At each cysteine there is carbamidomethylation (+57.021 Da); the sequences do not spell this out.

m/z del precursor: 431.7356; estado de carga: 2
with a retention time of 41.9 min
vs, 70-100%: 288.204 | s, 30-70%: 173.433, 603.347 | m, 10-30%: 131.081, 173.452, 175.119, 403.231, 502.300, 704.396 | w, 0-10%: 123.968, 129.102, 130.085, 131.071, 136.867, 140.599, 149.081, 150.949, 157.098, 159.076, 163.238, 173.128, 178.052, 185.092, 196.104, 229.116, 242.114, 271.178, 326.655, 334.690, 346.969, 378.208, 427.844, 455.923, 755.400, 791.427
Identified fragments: 175.119 y1, 288.204 y2, 704.396 y6, 791.427 y7, 159.076 b2, 271.178 y2-NH3, 131.081 a2
Hits:
1) ASLESSLR 0.70
2) anything else 0.30

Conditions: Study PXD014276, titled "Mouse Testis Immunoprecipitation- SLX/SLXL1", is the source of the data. The biological material was derived from Mus musculus. Experimental condition: material: testis lysate; treatment: SLX/SLXL1 antibody immunoprecipitation. Digestion of the proteins employed trypsin. The technique used to fragment the peptides was HCD.